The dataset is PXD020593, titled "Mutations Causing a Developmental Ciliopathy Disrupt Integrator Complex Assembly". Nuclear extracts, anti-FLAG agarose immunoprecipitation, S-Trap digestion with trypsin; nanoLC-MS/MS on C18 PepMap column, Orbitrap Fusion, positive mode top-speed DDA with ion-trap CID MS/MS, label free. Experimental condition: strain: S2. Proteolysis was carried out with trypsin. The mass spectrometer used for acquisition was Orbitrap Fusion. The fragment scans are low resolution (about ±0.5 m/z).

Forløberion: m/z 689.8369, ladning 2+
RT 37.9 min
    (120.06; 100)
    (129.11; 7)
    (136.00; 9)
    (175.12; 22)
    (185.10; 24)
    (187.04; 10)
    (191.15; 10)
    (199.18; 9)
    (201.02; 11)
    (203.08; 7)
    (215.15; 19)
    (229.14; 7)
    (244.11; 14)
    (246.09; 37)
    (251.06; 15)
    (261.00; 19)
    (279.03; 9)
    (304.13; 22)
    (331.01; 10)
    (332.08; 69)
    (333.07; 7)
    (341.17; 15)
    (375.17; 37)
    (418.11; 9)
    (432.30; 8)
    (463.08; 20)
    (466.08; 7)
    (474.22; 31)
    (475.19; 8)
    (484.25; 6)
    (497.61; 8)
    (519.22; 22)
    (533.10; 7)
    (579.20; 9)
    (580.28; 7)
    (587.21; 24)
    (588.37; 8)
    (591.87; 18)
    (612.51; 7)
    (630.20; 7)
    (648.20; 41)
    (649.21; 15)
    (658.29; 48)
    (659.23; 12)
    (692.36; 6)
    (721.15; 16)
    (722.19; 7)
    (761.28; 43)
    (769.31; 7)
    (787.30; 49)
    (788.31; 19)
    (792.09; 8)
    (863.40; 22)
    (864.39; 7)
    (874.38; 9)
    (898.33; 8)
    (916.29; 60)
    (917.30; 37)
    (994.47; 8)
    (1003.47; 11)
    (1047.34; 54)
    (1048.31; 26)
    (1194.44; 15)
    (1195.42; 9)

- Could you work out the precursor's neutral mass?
  A neutral mass of 1377.659 Da follows from (m/z − 1.00728) × 2.

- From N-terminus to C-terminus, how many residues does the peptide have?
  Residues: 12.

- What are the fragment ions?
  120.06 is imm F | 175.12 is y_1 | 185.10 is b_2 | 229.14 is y_2-NH3 | 246.09 is y_2 | 304.13 is a_3 | 332.08 is b_3 | 375.17 is y_3 | 463.08 is b_4 | 474.22 is y_4 | 475.19 is y_4 13C | 587.21 is y_5 | 588.37 is y_5 13C | 658.29 is y_6 | 659.23 is y_6 13C | 721.15 is b_6 | 722.19 is b_6 13C | 769.31 is y_7-H2O | 787.30 is y_7 | 788.31 is y_7 13C | 792.09 is b_7 | 898.33 is y_8-H2O | 916.29 is y_8 | 917.30 is y_8 13C | 1047.34 is y_9 | 1048.31 is y_9 13C | 1194.44 is y_10 | 1195.42 is y_10 13C

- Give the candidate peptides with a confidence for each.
  1. (ac)-AAFMEEALVEAR: 99%